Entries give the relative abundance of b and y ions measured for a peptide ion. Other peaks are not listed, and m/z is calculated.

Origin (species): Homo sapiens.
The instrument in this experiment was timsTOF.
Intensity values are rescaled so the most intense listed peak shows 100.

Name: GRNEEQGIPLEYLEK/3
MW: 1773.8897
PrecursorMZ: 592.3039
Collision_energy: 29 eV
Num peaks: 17
276.16 34 y2
293.63 58 b5^2+
357.66 47 b6^2+
386.17 52 b7^2+
389.24 41 y3
446.24 42 y7^2+
457.22 53 b4
552.30 24 y4
586.26 18 b5
681.35 50 y5
714.32 52 b6
771.34 88 b7
781.39 6 y13^2+
794.43 41 y6
884.42 34 b8
891.48 100 y7
1189.65 5 y10

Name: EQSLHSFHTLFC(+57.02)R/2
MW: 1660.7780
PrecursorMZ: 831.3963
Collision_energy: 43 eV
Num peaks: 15
335.15 38 y2
345.14 52 b3
482.22 6 y3
595.28 42 b5
595.30 80 y4
682.32 30 b6
696.35 48 y5
829.38 6 b7
833.41 47 y6
966.44 6 b8
980.48 100 y7
1067.49 67 b9
1067.51 40 y8
1204.57 23 y9
1487.67 13 b12

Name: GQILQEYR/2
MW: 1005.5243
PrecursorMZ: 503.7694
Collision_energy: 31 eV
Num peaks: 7
299.17 29 b3
338.18 100 y2
467.22 10 y3
595.28 91 y4
708.37 32 y5
821.45 71 y6
832.42 13 b7

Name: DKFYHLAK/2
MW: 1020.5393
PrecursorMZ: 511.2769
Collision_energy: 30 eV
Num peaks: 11
218.15 27 y2
244.13 32 b2
331.23 31 y3
391.20 63 b3
468.29 37 y4
554.26 20 b4
631.36 100 y5
691.32 4 b5
778.42 63 y6
804.40 35 b6
875.44 10 b7

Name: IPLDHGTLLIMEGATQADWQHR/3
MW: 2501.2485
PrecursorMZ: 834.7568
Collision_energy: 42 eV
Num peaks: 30
312.18 45 y2
367.70 34 b7^2+
406.69 42 y6^2+
424.24 42 b8^2+
439.26 100 b4
440.24 41 y3
480.78 34 b9^2+
521.25 41 y8^2+
537.32 62 b10^2+
576.31 12 b5
585.28 24 y10^2+
626.32 49 y4
633.34 22 b6
667.36 37 b12^2+
695.87 23 b13^2+
715.32 36 y12^2+
734.38 4 b7
741.34 23 y5
812.38 21 y6
828.40 30 y14^2+
847.47 53 b8
881.46 51 b17^2+
940.44 10 y7
960.55 23 b9
1041.49 35 y8
1073.64 43 b10
1146.56 31 y20^2+
1169.54 18 y10
1298.59 33 y11
1429.63 4 y12

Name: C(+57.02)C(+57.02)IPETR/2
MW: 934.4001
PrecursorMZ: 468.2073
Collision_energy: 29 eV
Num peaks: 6
276.17 54 y2
321.07 82 b2
405.21 22 y3
502.26 100 y4
615.35 61 y5
775.38 29 y6

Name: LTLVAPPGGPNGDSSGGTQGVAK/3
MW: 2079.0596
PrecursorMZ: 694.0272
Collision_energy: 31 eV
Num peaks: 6
328.22 31 b3
827.40 48 y19^2+
876.93 100 y20^2+
891.45 34 y10
933.47 45 y21^2+
984.00 39 y22^2+

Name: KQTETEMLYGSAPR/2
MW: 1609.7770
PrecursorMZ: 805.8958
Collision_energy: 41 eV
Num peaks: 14
343.21 91 y3
487.25 11 b4
487.26 69 y5
588.30 49 b5
650.33 55 y6
717.34 85 b6
763.41 23 y7
848.38 100 b7
894.45 28 y8
961.47 46 b8
1124.53 63 b9
1124.54 9 y10
1354.63 58 y12
1482.69 51 y13

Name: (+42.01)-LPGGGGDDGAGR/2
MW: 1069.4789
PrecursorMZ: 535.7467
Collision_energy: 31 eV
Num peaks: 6
424.22 33 b5
481.24 67 b6
590.25 26 y6
647.27 100 y7
704.30 20 y8
839.35 32 b10

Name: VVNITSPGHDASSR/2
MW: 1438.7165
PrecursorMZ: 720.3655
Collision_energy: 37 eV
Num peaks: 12
313.19 91 b3
420.22 49 y4
426.27 57 b4
527.32 100 b5
535.25 65 y5
672.31 62 y6
729.33 60 y7
826.38 48 y8
913.41 76 y9
1014.46 77 y10
1127.54 50 y11
1241.59 37 y12

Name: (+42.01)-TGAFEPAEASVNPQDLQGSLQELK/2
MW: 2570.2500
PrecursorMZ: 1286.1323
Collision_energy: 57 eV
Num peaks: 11
260.20 85 y2
389.24 84 y3
517.30 38 y4
548.24 95 b5
630.38 52 y5
774.44 68 y7
902.49 100 y8
1130.61 58 y10
1216.55 49 b12
1355.72 76 y12
1655.86 46 y15

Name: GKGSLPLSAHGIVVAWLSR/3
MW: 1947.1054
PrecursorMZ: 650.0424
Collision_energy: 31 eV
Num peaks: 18
474.77 54 b10^2+
503.28 28 b11^2+
561.31 47 y4
569.33 20 y10^2+
609.35 100 b13^2+
632.35 40 y5
648.36 39 y12^2+
658.89 38 b14^2+
694.41 78 b15^2+
731.42 41 y6
740.43 37 b8
753.43 44 y14^2+
811.47 39 b9
830.49 33 y7
882.00 89 y17^2+
943.57 5 y8
1000.59 30 y9
1137.65 20 y10